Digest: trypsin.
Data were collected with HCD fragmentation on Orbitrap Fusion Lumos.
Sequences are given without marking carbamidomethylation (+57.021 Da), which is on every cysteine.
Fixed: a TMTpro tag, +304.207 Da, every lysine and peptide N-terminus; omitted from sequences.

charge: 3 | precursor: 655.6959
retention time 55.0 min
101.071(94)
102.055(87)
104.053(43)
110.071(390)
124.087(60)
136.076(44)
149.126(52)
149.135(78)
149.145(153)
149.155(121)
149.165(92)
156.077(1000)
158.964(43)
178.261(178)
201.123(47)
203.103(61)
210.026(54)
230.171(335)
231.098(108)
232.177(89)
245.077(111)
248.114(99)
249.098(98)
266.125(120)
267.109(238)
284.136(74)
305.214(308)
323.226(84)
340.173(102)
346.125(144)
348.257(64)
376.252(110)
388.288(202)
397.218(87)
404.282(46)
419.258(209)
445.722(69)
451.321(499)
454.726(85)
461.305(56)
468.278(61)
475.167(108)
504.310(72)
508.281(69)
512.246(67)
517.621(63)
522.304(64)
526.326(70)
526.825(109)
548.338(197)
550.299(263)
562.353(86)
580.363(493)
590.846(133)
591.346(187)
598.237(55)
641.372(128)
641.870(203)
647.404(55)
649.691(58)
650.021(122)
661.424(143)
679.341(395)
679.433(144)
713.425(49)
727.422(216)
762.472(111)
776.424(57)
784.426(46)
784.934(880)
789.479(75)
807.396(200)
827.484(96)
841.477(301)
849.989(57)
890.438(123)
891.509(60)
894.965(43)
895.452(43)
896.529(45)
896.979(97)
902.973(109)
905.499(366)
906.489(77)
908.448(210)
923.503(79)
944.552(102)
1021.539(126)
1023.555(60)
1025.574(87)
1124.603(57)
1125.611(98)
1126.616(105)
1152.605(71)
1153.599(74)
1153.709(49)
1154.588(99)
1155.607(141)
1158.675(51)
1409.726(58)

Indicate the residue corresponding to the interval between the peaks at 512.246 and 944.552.
A gap of 432.306 fits lysine (K) with a TMTpro tag, residue mass 432.302.

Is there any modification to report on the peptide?
No.

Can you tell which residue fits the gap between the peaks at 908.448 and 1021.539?
Here the gap is 113.091, a match for leucine or isoleucine (L/I) with its residue mass of 113.084.

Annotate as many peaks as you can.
[(156.08, "y1"), (784.93, "b8++"), (679.34, "b3"), (110.07, "imm H"), (905.50, "b10++"), (305.21, "whole tag"), (841.48, "b9++"), (550.30, "b2"), (267.11, "y2-NH3"), (727.42, "b7++"), (908.45, "b5"), (419.26, "b1"), (807.40, "b4"), (548.34, "int. KD"), (661.42, "int. IKD"), (1021.54, "b6"), (890.44, "b5-H2O"), (650.02, "prec-NH3+++"), (266.13, "y2-H2O"), (762.47, "int. TIKD"), (944.55, "y5"), (248.11, "y4-NH3++"), (101.07, "imm Q"), (102.06, "imm E"), (397.22, "y3"), (789.48, "int. KDLQ"), (284.14, "y2"), (512.25, "y4"), (522.30, "a2"), (649.69, "prec-H2O+++"), (776.42, "b8-NH3++"), (1158.68, "y7"), (104.05, "imm M")]

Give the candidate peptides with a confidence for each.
{"NMEQTIKDLQH": "99%"}

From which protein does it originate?
Myosin-6 (Myh6, Q02566), residues 1787 to 1797; number of other genes with the same peptide: 1.

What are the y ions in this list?
y1, y2, y3, y4, y5 and y7.

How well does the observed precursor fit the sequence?
Theoretical m/z = 655.6955, thus error = +0.6 ppm.

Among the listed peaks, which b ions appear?
b1, b2, b3, b4, b5, b6, b7, b8, b9 and b10.